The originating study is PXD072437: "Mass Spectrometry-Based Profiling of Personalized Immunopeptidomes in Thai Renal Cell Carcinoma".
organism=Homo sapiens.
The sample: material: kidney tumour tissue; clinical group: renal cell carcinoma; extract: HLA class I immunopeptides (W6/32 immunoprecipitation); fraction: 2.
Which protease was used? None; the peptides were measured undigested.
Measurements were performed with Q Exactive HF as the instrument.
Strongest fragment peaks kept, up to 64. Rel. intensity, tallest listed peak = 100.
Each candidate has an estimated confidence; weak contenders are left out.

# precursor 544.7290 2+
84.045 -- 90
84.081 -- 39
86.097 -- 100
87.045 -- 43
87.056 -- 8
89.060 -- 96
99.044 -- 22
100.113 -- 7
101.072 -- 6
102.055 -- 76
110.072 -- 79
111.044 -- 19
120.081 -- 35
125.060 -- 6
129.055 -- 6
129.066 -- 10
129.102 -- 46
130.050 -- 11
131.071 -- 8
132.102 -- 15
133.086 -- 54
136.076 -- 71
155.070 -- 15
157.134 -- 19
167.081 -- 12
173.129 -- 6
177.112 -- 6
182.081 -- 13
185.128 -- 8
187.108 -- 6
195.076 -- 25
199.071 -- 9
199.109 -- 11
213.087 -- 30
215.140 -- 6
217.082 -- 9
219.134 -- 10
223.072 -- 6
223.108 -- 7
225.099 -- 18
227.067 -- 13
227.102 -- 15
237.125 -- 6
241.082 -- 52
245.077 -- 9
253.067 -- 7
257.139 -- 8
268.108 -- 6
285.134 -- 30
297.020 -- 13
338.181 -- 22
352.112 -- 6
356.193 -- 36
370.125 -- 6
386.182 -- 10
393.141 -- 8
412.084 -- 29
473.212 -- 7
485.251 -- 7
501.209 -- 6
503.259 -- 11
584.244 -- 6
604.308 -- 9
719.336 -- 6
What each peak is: {"84.045": "a1", "86.097": "imm(L/I)", "101.072": "imm(Q)", "102.055": "imm(E)", "110.072": "imm(H)", "120.081": "imm(F)", "132.102": "y1", "213.087": "a2", "219.134": "y2", "223.072": "b2-18", "241.082": "b2", "338.181": "y3-18", "352.112": "b3-18", "356.193": "y3", "370.125": "b3", "386.182": "internal-TFH", "473.212": "internal-TFHS", "485.251": "y4-18", "501.209": "internal-DTFH", "503.259": "y4", "604.308": "y5", "719.336": "y6"}
Best hit: [Gln->pyro-Glu]-QEEDTFHSL
Estimated probability: 99%
Close rivals: none
PTMs: cyclisation to pyroglutamate on the N-terminus
Formula: C47H65N11O19
Monoisotopic mass: 1087.4458 Da
Mass error: -2.2 ppm
Backbone bonds with an ion: 7 of 8
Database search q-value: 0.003
Protein: Calcineurin-binding protein cabin-1 (CABIN1, Q9Y6J0)
Protein positions: 857-865